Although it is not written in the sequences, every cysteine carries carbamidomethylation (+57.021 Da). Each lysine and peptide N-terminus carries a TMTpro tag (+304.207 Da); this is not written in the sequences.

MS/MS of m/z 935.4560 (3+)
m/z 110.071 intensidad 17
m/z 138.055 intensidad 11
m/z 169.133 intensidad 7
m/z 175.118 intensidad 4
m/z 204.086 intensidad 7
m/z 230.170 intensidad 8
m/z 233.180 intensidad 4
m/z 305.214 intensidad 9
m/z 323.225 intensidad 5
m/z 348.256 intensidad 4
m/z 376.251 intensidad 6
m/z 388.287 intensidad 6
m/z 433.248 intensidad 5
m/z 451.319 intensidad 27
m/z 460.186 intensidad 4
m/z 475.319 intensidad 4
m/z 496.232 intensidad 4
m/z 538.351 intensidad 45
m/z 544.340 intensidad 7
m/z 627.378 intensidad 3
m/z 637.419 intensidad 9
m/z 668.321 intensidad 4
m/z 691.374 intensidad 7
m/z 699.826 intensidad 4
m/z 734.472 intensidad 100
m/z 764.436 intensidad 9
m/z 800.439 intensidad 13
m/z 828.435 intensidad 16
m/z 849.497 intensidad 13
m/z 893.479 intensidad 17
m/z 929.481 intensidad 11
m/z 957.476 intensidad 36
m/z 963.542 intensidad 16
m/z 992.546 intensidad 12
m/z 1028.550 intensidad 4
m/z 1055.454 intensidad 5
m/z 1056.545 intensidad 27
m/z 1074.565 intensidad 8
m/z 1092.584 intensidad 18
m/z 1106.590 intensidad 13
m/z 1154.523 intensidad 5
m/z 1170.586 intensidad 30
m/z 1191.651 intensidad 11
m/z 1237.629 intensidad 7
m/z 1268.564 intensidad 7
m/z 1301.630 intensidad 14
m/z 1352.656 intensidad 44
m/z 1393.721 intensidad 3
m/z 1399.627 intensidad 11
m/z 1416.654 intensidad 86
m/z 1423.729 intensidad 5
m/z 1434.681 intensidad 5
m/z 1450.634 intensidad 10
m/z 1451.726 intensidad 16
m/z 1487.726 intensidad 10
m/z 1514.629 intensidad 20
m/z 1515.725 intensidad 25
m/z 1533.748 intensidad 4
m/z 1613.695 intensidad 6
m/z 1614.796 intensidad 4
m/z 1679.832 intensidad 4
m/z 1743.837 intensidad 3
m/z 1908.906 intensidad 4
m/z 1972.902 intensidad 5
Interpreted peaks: 110.071 [Imm-H] | 305.214 [intact tag] | 348.256 [a1] | 376.251 [b1] | 451.319 [y1] | 460.186 [internal VNMD] | 475.319 [b2] | 538.351 [y2] | 544.340 [b3-98] | 637.419 [y3] | 691.374 [b4-98] | 734.472 [y4] | 828.435 [b5-98] | 849.497 [y5] | 957.476 [b6-98] | 963.542 [y6] | 1055.454 [b6] | 1056.545 [b7-98] | 1074.565 [y7-18] | 1092.584 [y7] | 1154.523 [b7] | 1170.586 [b8-98] | 1191.651 [y8] | 1268.564 [b8] | 1301.630 [b9-98] | 1416.654 [b10-98] | 1450.634 [b10-64] | 1514.629 [b10] | 1515.725 [b11-98] | 1613.695 [b11] | 1614.796 [b12-98] | 1743.837 [b13-98] | 1972.902 [b15-98]
Putative peptide: AVS(+79.97)M(+15.99)HEVNMDVVENDPVSK 99%
Modified residues: phosphorylation on S3 and oxidation on M4; Calculated mass: 2803.3419 Da; Precursor error: +1.5 ppm; Cleavages seen: 14 of 18; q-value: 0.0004; Protein's organism: Rattus norvegicus

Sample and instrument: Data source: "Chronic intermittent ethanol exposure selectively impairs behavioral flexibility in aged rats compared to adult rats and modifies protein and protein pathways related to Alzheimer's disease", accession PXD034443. The biological material was derived from Rattus norvegicus. The sample: material: hippocampus; time: aged (70 weeks old at start); extract: phosphopeptide enrichment; tmt mix: ethanol gavage and water gavage rats; fraction: 4. The peptides result from digestion with trypsin. MS used: Q Exactive HF.